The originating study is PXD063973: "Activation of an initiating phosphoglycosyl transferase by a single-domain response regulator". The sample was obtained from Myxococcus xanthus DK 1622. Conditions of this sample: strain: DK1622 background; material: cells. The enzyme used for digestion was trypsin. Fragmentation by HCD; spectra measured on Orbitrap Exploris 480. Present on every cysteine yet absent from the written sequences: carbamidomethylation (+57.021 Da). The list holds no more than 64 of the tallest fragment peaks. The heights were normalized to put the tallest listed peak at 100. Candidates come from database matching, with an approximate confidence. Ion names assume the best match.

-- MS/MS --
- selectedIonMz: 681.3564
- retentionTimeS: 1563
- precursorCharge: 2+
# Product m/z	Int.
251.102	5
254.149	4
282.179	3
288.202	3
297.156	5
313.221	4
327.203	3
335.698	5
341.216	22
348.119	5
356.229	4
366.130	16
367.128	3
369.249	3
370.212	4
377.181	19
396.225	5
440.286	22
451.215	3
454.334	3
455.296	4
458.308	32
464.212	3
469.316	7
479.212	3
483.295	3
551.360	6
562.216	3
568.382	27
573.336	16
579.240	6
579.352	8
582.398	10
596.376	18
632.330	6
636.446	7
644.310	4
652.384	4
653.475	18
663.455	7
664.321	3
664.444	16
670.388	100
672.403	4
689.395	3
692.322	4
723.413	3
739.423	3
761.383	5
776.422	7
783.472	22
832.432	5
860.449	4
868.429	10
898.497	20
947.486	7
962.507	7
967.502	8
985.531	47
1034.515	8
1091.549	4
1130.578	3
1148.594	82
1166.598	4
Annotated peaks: y7 at 761.383, y8 +V at 860.449, y9 +S at 947.486, y10 +S at 1034.515, y11-NH3 at 1130.578, b9-H2O at 868.429
Proposed sequence: VDLSSVDAVTMPK
Assignment confidence: highly likely, 90%
Other possibilities: none close
Modified residues: none | Molecular formula: C58H100N14O21S | Calculated monoisotopic mass: 1360.6908 Da | Precursor mass error: +5.5 ppm | Explained intensity: 5% | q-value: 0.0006 | From protein: BatD protein (MXAN_5660, Q1D0M5) | Position in protein: 213-225 | Species: Myxococcus xanthus | Measured neutral mass: 1360.698 Da